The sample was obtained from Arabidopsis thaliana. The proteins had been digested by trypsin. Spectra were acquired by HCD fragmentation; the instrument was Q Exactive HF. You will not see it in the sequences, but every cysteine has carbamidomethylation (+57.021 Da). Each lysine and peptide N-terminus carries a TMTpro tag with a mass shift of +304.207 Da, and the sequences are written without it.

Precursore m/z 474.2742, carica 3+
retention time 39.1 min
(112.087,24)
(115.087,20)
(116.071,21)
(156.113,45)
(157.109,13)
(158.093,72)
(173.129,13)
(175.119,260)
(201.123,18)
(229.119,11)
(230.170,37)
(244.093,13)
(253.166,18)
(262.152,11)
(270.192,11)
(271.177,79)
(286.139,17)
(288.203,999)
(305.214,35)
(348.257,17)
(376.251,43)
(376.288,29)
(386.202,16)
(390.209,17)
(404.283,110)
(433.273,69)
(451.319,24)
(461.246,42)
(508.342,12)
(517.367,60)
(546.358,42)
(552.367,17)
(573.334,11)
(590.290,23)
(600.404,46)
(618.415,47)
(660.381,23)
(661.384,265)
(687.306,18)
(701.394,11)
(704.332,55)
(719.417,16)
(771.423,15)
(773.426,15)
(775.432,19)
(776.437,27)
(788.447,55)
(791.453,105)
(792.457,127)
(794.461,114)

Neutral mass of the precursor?
The expression (m/z − 1.00728) × 3 evaluates to 1419.801 Da.

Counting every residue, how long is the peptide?
10 residues long.

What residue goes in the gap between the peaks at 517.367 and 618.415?
Taking the difference yields 101.048, in agreement with threonine (T), residue mass 101.048.

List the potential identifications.
VITVNEAQSR (confidence 99%)

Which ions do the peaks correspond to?
y1 +R at 175.119, y2 +S at 262.152, y3 +Q at 390.209, y4 +A at 461.246, y5 +E at 590.290, y6 +N at 704.332, b1 +V at 404.283, b2 +I at 517.367, b3 +T at 618.415, y1-H2O at 157.109, y1-NH3 at 158.093, y6-NH3 at 687.306, b3-H2O at 600.404, a1 at 376.288, Imm-R-NH3 at 112.087, whole tag at 305.214

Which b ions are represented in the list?
b1, b2 and b3.

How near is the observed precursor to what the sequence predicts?
The calculated value is m/z 474.2742, and the resulting error is +0.1 ppm.

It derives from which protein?
Glycine-rich RNA-binding protein 8 (RBG8, Q03251), residues 76 to 85; the same sequence is also encoded elsewhere (other genes: 2).